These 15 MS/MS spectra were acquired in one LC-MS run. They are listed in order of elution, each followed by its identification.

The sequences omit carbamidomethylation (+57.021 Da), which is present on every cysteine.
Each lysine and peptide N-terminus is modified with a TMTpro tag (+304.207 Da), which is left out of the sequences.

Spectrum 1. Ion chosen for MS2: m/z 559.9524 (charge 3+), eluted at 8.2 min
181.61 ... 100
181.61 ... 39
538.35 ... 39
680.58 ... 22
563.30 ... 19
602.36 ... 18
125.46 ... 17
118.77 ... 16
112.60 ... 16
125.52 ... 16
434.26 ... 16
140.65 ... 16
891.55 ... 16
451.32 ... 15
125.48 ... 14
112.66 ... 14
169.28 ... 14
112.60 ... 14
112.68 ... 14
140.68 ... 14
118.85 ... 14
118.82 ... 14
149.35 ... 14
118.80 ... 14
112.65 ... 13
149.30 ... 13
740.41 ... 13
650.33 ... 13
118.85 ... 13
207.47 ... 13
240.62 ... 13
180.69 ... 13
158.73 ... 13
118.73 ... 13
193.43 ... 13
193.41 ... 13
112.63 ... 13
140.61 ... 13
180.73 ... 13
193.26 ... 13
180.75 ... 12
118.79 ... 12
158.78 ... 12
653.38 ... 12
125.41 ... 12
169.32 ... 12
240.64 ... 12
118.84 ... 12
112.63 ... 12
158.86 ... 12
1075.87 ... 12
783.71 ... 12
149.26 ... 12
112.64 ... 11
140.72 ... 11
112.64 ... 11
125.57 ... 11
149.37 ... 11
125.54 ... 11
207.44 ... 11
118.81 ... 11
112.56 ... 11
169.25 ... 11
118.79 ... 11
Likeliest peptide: EESSNSSDSK
ID confidence: 0.90
Chemical formula: C55[13C]14H114N14[15N]4O29
Precursor error: +0.2 ppm
Peak labels: 451.32 = y(1); 538.35 = y(2); 653.38 = y(3); 740.41 = y(4); 434.26 = b(1); 563.30 = b(2); 650.33 = b(3)

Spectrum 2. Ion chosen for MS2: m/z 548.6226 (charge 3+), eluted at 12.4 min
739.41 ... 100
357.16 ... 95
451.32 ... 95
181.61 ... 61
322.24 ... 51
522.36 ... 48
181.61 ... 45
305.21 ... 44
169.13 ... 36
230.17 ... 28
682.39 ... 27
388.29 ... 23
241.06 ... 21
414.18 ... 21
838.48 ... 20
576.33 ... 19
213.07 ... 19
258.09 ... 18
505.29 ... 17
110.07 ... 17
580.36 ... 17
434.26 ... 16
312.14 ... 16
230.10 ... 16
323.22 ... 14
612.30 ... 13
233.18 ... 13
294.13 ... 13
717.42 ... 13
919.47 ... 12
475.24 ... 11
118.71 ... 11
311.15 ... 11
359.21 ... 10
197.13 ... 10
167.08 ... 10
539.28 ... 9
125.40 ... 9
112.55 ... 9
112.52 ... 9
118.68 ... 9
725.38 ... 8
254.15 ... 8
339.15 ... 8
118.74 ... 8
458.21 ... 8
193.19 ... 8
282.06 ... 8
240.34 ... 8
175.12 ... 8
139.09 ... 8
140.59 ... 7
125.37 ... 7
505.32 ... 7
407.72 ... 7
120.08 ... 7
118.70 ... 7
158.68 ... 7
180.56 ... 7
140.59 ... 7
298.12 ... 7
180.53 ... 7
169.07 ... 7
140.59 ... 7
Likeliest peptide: EAAVEDLHHYR
ID confidence: 0.90
Chemical formula: C66[13C]7H111N19[15N]2O22
Precursor error: +4.4 ppm
Peak labels: 175.12 = y(1); 475.24 = y(3); 612.30 = y(4); 725.38 = y(5); 434.26 = b(1); 505.29 = b(2); 576.33 = b(3); 919.47 = b(6); 458.21 = y(3)-NH3; 110.07 = H immonium; 305.21 = cleaved tag

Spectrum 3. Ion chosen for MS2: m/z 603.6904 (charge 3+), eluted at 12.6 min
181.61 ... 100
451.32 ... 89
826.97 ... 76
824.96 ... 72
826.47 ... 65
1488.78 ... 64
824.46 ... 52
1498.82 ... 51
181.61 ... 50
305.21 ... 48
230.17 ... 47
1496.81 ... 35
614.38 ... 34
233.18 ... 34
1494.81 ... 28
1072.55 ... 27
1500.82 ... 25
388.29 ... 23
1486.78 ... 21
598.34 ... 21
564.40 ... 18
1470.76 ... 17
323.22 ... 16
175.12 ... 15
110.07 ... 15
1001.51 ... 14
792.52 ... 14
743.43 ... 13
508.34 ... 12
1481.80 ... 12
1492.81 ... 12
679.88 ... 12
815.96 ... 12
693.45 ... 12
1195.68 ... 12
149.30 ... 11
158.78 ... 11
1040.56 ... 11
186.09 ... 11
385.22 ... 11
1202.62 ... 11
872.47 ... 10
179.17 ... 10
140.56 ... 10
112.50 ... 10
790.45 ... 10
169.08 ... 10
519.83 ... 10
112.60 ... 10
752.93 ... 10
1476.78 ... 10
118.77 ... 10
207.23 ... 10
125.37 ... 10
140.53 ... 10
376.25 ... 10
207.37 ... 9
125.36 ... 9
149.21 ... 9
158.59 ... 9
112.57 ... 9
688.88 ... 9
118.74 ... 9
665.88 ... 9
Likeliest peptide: KAEEEYK
ID confidence: 0.99
Chemical formula: C63[13C]21H136N12[15N]6O24
Precursor error: -0.4 ppm
Peak labels: 451.32 = y(1); 614.38 = y(2); 743.43 = y(3); 872.47 = y(4); 1001.51 = y(5); 1072.55 = y(6); 1195.68 = b(5); 598.34 = b(5)^2+; 679.88 = b(6)^2+; 305.21 = cleaved tag

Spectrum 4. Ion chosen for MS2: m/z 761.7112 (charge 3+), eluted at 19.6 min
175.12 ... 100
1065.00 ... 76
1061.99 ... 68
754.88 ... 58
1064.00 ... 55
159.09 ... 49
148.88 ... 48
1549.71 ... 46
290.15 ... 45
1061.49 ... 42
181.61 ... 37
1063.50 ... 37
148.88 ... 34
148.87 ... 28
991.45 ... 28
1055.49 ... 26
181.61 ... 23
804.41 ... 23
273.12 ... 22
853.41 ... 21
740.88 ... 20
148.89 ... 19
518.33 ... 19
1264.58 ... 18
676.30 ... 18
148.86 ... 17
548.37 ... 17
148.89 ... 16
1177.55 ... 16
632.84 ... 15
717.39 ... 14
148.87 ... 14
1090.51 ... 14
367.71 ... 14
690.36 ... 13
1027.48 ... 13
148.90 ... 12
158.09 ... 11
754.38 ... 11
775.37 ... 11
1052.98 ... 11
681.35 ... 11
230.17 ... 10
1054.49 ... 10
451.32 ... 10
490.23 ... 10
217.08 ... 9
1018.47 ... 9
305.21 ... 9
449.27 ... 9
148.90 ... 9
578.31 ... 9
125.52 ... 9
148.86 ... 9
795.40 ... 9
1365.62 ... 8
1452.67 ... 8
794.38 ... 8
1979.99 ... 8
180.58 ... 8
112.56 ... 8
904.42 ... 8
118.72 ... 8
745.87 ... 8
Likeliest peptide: GSERPSTSSVSEVWAEDR
ID confidence: 0.99
Chemical formula: C89[13C]7H152N26[15N]2O36
Precursor error: +0.8 ppm
Peak labels: 175.12 = y(1); 290.15 = y(2); 490.23 = y(4); 676.30 = y(5); 775.37 = y(6); 904.42 = y(7); 991.45 = y(8); 1090.51 = y(9); 1177.55 = y(10); 1264.58 = y(11); 1365.62 = y(12); 1452.67 = y(13); 1549.71 = y(14); 853.41 = y(15)^2+; 449.27 = b(2); 578.31 = b(3); 367.71 = b(4)^2+; 690.36 = b(11)^2+; 754.88 = b(12)^2+; 804.41 = b(13)^2+; 158.09 = y(1)-NH3; 273.12 = y(2)-NH3; 717.39 = b(4)-NH3; 681.35 = b(11)-H2O^2+; 745.87 = b(12)-H2O^2+; 795.40 = b(13)-H2O^2+; 217.08 = internal SE; 159.09 = W immonium; 305.21 = cleaved tag

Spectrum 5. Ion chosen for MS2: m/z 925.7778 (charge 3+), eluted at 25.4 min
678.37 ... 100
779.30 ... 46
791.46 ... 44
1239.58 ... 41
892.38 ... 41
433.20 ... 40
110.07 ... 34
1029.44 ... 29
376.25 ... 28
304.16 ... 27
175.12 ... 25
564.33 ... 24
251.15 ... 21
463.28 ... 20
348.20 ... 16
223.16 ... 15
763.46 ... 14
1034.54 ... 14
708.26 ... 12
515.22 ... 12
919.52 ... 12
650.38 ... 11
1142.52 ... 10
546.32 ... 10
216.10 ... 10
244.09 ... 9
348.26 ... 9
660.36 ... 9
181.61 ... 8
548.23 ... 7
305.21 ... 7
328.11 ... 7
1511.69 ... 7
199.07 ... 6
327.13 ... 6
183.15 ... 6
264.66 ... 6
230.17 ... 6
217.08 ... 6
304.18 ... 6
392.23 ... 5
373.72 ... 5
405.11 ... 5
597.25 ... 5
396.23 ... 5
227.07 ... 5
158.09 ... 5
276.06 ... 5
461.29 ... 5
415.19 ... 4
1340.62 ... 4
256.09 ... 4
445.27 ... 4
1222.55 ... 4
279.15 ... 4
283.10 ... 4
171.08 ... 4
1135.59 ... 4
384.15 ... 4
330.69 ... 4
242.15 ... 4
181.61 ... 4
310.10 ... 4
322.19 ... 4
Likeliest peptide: ASTNIQDTEGNTPLHLACDEER
ID confidence: 0.99
Chemical formula: C107[13C]7H184N32[15N]2O44S
Precursor error: +0.5 ppm
Peak labels: 175.12 = y(1); 304.16 = y(2); 433.20 = y(3); 548.23 = y(4); 708.26 = y(5); 779.30 = y(6); 892.38 = y(7); 1029.44 = y(8); 515.22 = y(8)^2+; 1142.52 = y(9); 1239.58 = y(10); 1340.62 = y(11); 1511.69 = y(13); 376.25 = b(1); 463.28 = b(2); 564.33 = b(3); 678.37 = b(4); 791.46 = b(5); 919.52 = b(6); 1034.54 = b(7); 1135.59 = b(8); 158.09 = y(1)-NH3; 415.19 = y(3)-H2O; 1222.55 = y(10)-NH3; 445.27 = b(2)-H2O; 546.32 = b(3)-H2O; 660.36 = b(4)-H2O; 348.26 = a(1); 650.38 = a(4); 763.46 = a(5); 199.07 = internal DT-H2O; 216.10 = internal TN; 217.08 = internal DT; 223.16 = internal LH-CO; 242.15 = internal IQ; 244.09 = internal QD; 251.15 = internal LH; 276.06 = internal CD; 322.19 = internal HLA; 348.20 = internal PLH; 405.11 = internal CDE; 461.29 = internal PLHL; 110.07 = H immonium; 305.21 = cleaved tag

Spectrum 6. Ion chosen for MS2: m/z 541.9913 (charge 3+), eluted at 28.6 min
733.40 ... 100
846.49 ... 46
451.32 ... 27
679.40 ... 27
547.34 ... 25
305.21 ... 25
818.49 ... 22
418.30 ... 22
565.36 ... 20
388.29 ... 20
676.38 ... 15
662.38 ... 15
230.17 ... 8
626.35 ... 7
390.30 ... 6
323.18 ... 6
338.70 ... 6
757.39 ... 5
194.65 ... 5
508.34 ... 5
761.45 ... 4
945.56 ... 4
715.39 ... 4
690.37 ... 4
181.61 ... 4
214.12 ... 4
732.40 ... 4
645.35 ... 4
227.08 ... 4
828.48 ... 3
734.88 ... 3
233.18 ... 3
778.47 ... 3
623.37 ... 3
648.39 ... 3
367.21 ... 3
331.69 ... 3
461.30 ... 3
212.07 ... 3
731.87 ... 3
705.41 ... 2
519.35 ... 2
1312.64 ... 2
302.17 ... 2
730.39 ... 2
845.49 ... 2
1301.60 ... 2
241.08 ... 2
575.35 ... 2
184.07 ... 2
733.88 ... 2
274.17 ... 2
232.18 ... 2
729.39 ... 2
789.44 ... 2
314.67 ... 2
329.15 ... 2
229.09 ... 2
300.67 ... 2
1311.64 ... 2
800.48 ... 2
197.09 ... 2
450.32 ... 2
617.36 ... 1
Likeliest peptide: LEEGLVNNK
ID confidence: 0.99
Chemical formula: C59[13C]14H124N14[15N]4O22
Precursor error: +2.0 ppm
Peak labels: 451.32 = y(1); 565.36 = y(2); 679.40 = y(3); 778.47 = y(4); 418.30 = b(1); 547.34 = b(2); 676.38 = b(3); 733.40 = b(4); 846.49 = b(5); 945.56 = b(6); 662.38 = y(3)-NH3; 331.69 = y(3)-NH3^2+; 761.45 = y(4)-NH3; 715.39 = b(4)-H2O; 828.48 = b(5)-H2O; 390.30 = a(1); 519.35 = a(2); 648.39 = a(3); 705.41 = a(4); 818.49 = a(5); 214.12 = internal VN; 229.09 = internal NN; 305.21 = cleaved tag

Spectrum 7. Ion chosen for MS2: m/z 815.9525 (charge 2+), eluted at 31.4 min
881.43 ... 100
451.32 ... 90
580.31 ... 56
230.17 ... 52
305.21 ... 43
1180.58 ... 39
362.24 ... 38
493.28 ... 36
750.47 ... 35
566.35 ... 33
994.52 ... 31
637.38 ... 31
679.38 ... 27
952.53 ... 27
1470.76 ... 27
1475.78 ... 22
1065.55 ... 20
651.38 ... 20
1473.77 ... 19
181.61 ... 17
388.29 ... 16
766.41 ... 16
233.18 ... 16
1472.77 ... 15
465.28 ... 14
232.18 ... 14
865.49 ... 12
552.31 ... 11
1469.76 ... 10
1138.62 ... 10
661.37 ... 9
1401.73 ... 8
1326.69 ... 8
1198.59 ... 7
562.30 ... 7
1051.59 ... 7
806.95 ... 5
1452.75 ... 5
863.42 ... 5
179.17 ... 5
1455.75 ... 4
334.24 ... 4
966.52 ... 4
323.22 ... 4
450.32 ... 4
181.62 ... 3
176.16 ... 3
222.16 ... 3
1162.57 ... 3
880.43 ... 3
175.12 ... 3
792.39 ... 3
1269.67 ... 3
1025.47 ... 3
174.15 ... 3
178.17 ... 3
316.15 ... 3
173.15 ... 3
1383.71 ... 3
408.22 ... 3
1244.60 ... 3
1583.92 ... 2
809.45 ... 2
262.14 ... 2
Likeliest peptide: GMSVSDLADK
ID confidence: 0.99
Chemical formula: C57[13C]14H121N13[15N]4O23S
Precursor error: +0.7 ppm
Peak labels: 451.32 = y(1); 566.35 = y(2); 637.38 = y(3); 750.47 = y(4); 865.49 = y(5); 952.53 = y(6); 1051.59 = y(7); 1138.62 = y(8); 1269.67 = y(9); 362.24 = b(1); 493.28 = b(2); 580.31 = b(3); 679.38 = b(4); 766.41 = b(5); 881.43 = b(6); 994.52 = b(7); 1065.55 = b(8); 1180.58 = b(9); 562.30 = b(3)-H2O; 661.37 = b(4)-H2O; 863.42 = b(6)-H2O; 1162.57 = b(9)-H2O; 334.24 = a(1); 465.28 = a(2); 552.31 = a(3); 651.38 = a(4); 966.52 = a(7); 806.95 = precursor-H2O^2+; 316.15 = internal SDL; 305.21 = cleaved tag

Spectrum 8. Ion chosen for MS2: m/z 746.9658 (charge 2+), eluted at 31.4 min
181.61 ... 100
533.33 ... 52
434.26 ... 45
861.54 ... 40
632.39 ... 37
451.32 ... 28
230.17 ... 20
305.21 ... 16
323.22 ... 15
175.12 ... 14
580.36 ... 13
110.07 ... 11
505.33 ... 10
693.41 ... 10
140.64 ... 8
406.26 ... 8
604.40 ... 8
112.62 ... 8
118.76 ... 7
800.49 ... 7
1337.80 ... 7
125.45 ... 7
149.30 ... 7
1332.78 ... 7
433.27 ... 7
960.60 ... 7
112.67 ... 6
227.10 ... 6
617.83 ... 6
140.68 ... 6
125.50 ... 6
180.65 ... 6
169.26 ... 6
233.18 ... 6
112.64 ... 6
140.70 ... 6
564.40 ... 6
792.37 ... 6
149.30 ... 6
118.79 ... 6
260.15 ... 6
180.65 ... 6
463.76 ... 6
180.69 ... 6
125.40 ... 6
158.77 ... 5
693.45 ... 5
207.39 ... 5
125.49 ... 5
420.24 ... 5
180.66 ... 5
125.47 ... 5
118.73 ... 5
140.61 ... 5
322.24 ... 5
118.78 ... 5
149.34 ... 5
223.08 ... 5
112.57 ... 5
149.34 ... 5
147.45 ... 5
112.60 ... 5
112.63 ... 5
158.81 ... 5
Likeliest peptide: EVVPAIEK
ID confidence: 0.99
Chemical formula: C56[13C]14H119N11[15N]4O19
Precursor error: +0.9 ppm
Peak labels: 451.32 = y(1); 580.36 = y(2); 693.45 = y(3); 861.54 = y(5); 960.60 = y(6); 434.26 = b(1); 533.33 = b(2); 632.39 = b(3); 800.49 = b(5); 406.26 = a(1); 505.33 = a(2); 604.40 = a(3); 305.21 = cleaved tag

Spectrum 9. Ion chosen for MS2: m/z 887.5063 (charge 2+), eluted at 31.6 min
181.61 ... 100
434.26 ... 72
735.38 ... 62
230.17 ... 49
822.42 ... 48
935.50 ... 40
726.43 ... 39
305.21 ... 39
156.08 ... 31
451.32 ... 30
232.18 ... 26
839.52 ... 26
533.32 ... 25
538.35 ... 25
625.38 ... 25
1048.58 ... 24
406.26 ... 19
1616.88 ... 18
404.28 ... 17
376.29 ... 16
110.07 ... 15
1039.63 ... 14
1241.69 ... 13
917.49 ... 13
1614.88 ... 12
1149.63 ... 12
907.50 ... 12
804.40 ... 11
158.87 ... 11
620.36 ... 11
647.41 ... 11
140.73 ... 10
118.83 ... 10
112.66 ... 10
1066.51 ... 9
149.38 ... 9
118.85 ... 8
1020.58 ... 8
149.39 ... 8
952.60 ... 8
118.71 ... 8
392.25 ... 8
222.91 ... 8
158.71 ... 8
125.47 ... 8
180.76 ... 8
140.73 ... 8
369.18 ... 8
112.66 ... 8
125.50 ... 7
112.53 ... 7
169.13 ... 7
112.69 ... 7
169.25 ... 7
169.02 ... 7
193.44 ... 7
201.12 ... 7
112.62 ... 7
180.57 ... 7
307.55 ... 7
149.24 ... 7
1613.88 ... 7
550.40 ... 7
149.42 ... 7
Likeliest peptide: EVSDSLLTSSK
ID confidence: 0.99
Chemical formula: C64[13C]14H134N14[15N]4O27
Precursor error: -2.1 ppm
Peak labels: 451.32 = y(1); 538.35 = y(2); 625.38 = y(3); 726.43 = y(4); 839.52 = y(5); 952.60 = y(6); 1039.63 = y(7); 1241.69 = y(9); 434.26 = b(1); 533.32 = b(2); 620.36 = b(3); 735.38 = b(4); 822.42 = b(5); 935.50 = b(6); 1048.58 = b(7); 1149.63 = b(8); 804.40 = b(5)-H2O; 917.49 = b(6)-H2O; 406.26 = a(1); 907.50 = a(6); 1020.58 = a(7); 201.12 = internal SL; 305.21 = cleaved tag

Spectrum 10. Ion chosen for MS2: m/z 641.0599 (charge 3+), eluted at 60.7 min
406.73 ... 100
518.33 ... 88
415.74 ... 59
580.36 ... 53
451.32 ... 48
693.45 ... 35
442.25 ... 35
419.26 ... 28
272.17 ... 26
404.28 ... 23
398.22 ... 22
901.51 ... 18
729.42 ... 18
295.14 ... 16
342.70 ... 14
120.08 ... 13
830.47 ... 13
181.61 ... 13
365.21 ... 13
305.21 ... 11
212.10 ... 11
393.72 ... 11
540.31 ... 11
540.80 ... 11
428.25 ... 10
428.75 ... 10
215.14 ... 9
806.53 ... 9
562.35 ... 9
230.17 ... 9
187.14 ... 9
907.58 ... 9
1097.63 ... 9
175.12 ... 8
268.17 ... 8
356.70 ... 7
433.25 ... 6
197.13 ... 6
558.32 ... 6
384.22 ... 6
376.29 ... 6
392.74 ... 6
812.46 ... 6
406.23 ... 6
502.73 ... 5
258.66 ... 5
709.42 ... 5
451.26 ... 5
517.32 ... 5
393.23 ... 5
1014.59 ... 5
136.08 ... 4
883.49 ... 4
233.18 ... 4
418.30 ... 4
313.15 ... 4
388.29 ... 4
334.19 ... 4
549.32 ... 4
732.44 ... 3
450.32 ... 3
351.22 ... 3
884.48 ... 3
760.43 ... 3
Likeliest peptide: VNPNTALTLLEK
ID confidence: 0.99
Chemical formula: C74[13C]14H151N17[15N]4O25
Precursor error: +2.0 ppm
Peak labels: 451.32 = y(1); 580.36 = y(2); 693.45 = y(3); 806.53 = y(4); 907.58 = y(5); 404.28 = b(1); 518.33 = b(2); 729.42 = b(4); 830.47 = b(5); 901.51 = b(6); 1014.59 = b(7); 562.35 = y(2)-H2O; 812.46 = b(5)-H2O; 883.49 = b(6)-H2O; 884.48 = b(6)-NH3; 1097.63 = b(8)-H2O; 376.29 = a(1); 295.14 = internal PNT-H2O; 313.15 = internal PNT; 305.21 = cleaved tag

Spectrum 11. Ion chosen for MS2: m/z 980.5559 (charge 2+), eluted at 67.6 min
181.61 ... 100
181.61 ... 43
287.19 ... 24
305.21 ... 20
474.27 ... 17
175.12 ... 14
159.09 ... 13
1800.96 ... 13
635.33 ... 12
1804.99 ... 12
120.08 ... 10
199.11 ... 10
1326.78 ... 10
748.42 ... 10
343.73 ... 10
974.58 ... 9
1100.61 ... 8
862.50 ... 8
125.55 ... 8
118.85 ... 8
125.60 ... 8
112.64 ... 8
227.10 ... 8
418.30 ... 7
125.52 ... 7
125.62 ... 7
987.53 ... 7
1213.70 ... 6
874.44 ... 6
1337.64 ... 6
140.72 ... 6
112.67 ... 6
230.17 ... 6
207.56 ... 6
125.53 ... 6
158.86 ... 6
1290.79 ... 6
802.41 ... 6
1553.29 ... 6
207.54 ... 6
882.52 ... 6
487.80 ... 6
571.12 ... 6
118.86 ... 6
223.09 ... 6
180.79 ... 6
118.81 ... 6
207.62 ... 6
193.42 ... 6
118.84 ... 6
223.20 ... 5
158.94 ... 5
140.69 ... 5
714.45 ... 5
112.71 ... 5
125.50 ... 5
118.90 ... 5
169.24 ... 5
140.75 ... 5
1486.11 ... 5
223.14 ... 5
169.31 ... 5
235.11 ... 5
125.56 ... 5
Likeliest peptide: SNELLLLAAAGEGLER
ID confidence: 0.90
Chemical formula: C79[13C]7H147N21[15N]2O28
Precursor error: +0.6 ppm
Peak labels: 175.12 = y(1); 474.27 = y(4); 802.41 = y(8); 635.33 = b(3); 748.42 = b(4); 974.58 = b(6); 305.21 = cleaved tag

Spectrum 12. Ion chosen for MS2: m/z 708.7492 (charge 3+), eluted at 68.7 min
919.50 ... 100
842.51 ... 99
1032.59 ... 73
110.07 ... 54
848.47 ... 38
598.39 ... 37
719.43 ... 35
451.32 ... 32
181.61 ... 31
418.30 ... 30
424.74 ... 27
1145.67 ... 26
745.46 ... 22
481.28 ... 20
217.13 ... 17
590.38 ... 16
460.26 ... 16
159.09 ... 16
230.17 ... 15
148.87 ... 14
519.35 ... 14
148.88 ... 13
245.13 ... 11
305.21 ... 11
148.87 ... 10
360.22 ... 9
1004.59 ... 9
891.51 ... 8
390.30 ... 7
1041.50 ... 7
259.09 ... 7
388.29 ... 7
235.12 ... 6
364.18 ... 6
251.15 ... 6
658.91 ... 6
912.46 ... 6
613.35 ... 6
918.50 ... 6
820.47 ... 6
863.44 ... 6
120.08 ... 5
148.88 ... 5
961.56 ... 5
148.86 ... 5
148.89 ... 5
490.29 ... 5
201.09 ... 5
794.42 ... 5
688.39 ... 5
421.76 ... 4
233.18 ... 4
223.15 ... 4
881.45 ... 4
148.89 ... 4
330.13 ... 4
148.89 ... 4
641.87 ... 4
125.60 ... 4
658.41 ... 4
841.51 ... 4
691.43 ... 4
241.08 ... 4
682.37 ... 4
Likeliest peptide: ITAEEALLHPFFK
ID confidence: 0.99
Chemical formula: C89[13C]14H160N18[15N]4O25
Precursor error: -0.9 ppm
Peak labels: 451.32 = y(1); 598.39 = y(2); 745.46 = y(3); 842.51 = y(4); 421.76 = y(4)^2+; 490.29 = y(5)^2+; 418.30 = b(1); 519.35 = b(2); 590.38 = b(3); 719.43 = b(4); 848.47 = b(5); 919.50 = b(6); 1032.59 = b(7); 1145.67 = b(8); 641.87 = b(9)^2+; 390.30 = a(1); 691.43 = a(4); 820.47 = a(5); 891.51 = a(6); 1004.59 = a(7); 201.09 = internal AE; 217.13 = internal PF-CO; 223.15 = internal LH-CO; 235.12 = internal HP; 241.08 = internal EE-H2O; 245.13 = internal PF; 251.15 = internal LH; 259.09 = internal EE; 330.13 = internal AEE; 110.07 = H immonium; 120.08 = F immonium; 305.21 = cleaved tag

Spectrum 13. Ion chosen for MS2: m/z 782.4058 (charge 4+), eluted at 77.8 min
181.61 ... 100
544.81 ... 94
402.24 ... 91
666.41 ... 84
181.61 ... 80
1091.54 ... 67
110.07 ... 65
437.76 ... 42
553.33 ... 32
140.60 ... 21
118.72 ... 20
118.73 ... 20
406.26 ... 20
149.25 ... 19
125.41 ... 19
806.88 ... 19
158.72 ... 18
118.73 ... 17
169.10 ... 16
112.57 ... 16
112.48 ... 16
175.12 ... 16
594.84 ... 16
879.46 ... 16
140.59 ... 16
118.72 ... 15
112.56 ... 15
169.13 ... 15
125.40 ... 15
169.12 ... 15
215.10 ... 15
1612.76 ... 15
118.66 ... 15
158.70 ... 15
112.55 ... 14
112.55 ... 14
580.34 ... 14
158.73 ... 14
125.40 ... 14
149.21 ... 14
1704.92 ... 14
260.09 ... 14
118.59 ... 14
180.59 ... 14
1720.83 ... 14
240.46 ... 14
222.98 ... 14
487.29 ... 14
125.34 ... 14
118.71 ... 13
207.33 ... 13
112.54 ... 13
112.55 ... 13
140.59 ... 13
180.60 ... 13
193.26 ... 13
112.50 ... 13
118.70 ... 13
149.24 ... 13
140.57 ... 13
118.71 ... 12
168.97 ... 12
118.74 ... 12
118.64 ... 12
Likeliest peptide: TFLHAVDVVLDPDTAHPDLFLSEDR
ID confidence: 0.90
Chemical formula: C135[13C]7H217N33[15N]2O44
Precursor error: -1.7 ppm
Peak labels: 175.12 = y(1); 879.46 = y(7); 1091.54 = y(9); 1612.76 = y(14); 806.88 = y(14)^2+; 406.26 = b(1); 553.33 = b(2); 666.41 = b(3); 402.24 = b(4)^2+; 437.76 = b(5)^2+; 487.29 = b(6)^2+; 544.81 = b(7)^2+; 110.07 = H immonium

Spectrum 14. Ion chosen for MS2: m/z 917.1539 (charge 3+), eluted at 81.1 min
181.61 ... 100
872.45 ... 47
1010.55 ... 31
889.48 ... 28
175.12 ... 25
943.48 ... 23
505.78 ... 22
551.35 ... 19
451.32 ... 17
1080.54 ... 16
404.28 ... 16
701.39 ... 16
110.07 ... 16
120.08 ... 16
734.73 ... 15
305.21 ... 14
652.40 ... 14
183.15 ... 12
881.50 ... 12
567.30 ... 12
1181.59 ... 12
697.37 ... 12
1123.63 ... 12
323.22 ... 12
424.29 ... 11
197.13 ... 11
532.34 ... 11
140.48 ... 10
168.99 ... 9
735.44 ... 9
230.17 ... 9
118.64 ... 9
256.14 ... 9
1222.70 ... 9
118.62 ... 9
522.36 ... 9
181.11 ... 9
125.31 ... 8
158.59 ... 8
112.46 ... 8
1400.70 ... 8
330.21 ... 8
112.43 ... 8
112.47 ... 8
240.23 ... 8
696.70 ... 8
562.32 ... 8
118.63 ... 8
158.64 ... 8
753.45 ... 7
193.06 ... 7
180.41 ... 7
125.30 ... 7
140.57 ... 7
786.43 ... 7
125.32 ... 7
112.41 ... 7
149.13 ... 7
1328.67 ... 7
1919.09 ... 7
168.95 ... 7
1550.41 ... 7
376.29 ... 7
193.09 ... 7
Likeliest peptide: VFTTQELVQAFTHAPATLEADR
ID confidence: 0.99
Chemical formula: C117[13C]7H194N30[15N]2O38
Precursor error: -0.3 ppm
Peak labels: 175.12 = y(1); 872.45 = y(8); 943.48 = y(9); 1080.54 = y(10); 1181.59 = y(11); 1328.67 = y(12); 404.28 = b(1); 551.35 = b(2); 652.40 = b(3); 753.45 = b(4); 881.50 = b(5); 1010.55 = b(6); 1123.63 = b(7); 1222.70 = b(8); 735.44 = b(4)-H2O; 376.29 = a(1); 110.07 = H immonium; 120.08 = F immonium; 305.21 = cleaved tag

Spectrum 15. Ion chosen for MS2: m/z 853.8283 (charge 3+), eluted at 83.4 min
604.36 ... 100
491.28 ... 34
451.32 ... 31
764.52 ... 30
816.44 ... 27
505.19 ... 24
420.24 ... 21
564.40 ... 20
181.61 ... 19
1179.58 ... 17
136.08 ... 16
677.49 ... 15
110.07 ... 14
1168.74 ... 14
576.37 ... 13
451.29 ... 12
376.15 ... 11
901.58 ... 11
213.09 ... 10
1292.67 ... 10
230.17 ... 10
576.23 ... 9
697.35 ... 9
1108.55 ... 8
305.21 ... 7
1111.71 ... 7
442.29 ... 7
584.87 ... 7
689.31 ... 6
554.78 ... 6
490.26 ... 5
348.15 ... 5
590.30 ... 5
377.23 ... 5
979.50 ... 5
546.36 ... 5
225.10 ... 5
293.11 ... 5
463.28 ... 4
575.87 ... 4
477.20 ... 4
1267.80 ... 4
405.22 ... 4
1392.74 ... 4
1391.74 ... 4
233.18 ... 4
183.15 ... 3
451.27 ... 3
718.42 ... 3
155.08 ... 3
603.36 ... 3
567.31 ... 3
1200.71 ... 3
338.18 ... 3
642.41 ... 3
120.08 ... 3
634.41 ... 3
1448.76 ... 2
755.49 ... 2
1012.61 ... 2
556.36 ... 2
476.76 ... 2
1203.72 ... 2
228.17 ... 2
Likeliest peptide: DAIPDYEALVGPLHSLLK
ID confidence: 0.99
Chemical formula: C106[13C]14H193N23[15N]4O33
Precursor error: +1.0 ppm
Peak labels: 451.32 = y(1); 564.40 = y(2); 677.49 = y(3); 764.52 = y(4); 901.58 = y(5); 451.29 = y(5)^2+; 1111.71 = y(7); 556.36 = y(7)^2+; 1168.74 = y(8); 584.87 = y(8)^2+; 1267.80 = y(9); 634.41 = y(9)^2+; 420.24 = b(1); 491.28 = b(2); 604.36 = b(3); 816.44 = b(5); 979.50 = b(6); 1108.55 = b(7); 1179.58 = b(8); 1292.67 = b(9); 1391.74 = b(10); 1448.76 = b(11); 442.29 = y(5)-H2O^2+; 575.87 = y(8)-H2O^2+; 463.28 = a(2); 576.37 = a(3); 155.08 = internal GP; 213.09 = internal PD; 225.10 = internal HS; 293.11 = internal YE; 338.18 = internal LHS; 376.15 = internal PDY; 405.22 = internal GPLH; 451.27 = internal LHSL; 505.19 = internal PDYE; 576.23 = internal PDYEA; 689.31 = internal PDYEAL; 110.07 = H immonium; 136.08 = Y immonium; 305.21 = cleaved tag; 1392.74 = b(10) 13C

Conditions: Source organism: Homo sapiens. Sample conditions: material: Merkel cell carcinoma cells. Digestion of the proteins employed trypsin. The instrument was Orbitrap Eclipse, and the fragmentation method was HCD.